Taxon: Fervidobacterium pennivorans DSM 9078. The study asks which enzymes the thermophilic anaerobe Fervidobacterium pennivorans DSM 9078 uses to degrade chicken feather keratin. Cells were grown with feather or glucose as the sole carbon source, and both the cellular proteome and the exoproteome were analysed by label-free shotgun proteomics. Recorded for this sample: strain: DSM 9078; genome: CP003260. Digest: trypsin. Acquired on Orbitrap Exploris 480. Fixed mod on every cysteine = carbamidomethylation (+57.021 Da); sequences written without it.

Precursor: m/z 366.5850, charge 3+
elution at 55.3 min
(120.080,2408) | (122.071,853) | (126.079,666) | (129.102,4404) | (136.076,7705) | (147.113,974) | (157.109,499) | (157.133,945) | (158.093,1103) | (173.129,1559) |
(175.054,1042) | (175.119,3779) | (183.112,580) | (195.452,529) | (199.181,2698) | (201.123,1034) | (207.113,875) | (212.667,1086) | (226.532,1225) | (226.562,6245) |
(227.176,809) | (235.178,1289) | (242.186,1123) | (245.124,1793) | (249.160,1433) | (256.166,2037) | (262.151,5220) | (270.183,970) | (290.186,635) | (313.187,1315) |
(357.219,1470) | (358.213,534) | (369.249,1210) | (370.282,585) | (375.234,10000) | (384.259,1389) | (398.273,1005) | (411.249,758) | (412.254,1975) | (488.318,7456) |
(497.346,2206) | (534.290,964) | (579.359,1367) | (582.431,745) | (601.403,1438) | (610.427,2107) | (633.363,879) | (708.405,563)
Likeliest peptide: IKGVVLLISR (confidence 98%)
Elemental formula: C51H96N14O12; Calculated mass: 1096.7332 Da; Error: -0.0 ppm; Explained intensity: 54%; Cleavages seen: 7 of 9; Protein match: Alanine--tRNA ligase (alaS, H9U9P0); Location: 789-798; Measured neutral mass: 1096.733 Da; Stretches of unproven order: I1-K2, G3-V4
Ion assignments:
* 375.234 = y3
* 488.318 = y4
* 262.151 = y2
* 175.119 = y1
* 199.181 = internal LL-28
* 497.346 = b5
* 610.427 = b6
* 256.166 = internal GVV
* 245.124 = y2-17
* 173.129 = internal IS-28
* 601.403 = y5
* 384.259 = internal KGVV
* 369.249 = internal GVVL
* 242.186 = b2
* 158.093 = y1-17
* 201.123 = internal IS
* 398.273 = b4
* 227.176 = internal LL
* 582.431 = a6
* 370.282 = a4
* 183.112 = internal IS-18
* 157.109 = y1-18